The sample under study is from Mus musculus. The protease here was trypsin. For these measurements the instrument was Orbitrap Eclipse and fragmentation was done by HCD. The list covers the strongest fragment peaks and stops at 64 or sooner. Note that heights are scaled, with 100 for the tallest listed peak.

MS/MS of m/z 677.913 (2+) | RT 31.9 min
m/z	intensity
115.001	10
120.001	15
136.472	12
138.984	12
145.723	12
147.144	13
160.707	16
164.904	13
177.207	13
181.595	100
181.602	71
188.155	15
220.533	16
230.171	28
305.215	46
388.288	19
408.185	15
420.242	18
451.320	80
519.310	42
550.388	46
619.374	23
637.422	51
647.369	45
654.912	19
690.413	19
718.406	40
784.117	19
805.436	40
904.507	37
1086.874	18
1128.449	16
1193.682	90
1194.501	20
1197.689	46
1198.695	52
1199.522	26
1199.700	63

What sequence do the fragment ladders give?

Precursor neutral mass is 1353.811 Da (m/z 677.913, charge state 2+).

y ions, from the C-terminus, starting at water plus a proton (19.018):
y1 451.320: +432.302 = K(+304.21)
y2 550.388: +99.068 = V
y3 637.422: +87.034 = S
Remaining mass between the last y ion and MH+: 717.40 = a stretch that the mass alone does not identify

b series (read from the N-terminus; start 1.007, a proton):
b1 420.242: +419.235 = a gap consistent with D, after taking off the terminal +304.21
b2 519.310: +99.068 = V
b3 647.369: +128.059 = Q
b4 718.406: +71.037 = A
b5 805.436: +87.030 = S
b6 904.507: +99.071 = V
Mass difference, last b ion to MH+ minus H2O: 432.30 = K(+304.21)

Together the steps give <gap 419.235>VQASVK[TMTpro], with each open stretch written as its mass.

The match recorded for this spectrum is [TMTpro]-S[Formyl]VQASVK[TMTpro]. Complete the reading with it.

[TMTpro]-S[Formyl] accounts for the 419.235 gap (calc. 419.234).
The whole peptide comes to 1353.811 Da, against 1353.811 measured.

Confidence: highly likely
Peak annotations:
- whole tag, 305.215
- b1, 420.242
- y1, 451.320
- b2, 519.310
- y2, 550.388
- a3, 619.374
- y3, 637.422
- b3, 647.369
- a4, 690.413
- b4, 718.406
- b5, 805.436
- b6, 904.507